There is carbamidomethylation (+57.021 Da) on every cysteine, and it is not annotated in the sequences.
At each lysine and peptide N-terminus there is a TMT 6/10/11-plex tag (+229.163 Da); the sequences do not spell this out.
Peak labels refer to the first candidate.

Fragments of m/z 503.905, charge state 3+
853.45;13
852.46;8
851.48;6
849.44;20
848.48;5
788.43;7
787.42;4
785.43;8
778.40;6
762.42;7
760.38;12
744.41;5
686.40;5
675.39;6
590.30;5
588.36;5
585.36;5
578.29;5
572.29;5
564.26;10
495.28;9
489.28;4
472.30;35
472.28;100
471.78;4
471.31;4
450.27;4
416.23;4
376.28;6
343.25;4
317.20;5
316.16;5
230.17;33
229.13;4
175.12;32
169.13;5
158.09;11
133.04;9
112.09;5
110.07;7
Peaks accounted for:
  175.12 y(1)
  564.26 y(4)
  760.38 y(6)
  416.23 b(2)
  590.30 b(4)
  158.09 y(1)-NH3
  572.29 b(4)-H2O
  112.09 Imm-R-NH3
  133.04 Imm-C(cam)
  230.17 intact tag
Peptide candidates: {"GESSCPVCQTR": 0.99}
PTMs: only the fixed ones | Chemical formula: C56[13C]4H101N18[15N]O22S2 | Theoretical neutral mass: 1508.6915 Da | Intensity explained: 29% | Cleavages seen: 5 of 10 | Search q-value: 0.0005 | Order not shown by the fragments: G1-E2, P6-V7, C8-T10

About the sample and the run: Taxon: Homo sapiens. Sample conditions: material: esophageal biopsy; multiplexed: Barrett's esophagus, paired adjacent normal and non-Barrett's control biopsies. Cleavage enzyme: trypsin. Spectrometer: Q Exactive HF-X. The software merged each recognised isotope cluster into one peak at charge 1.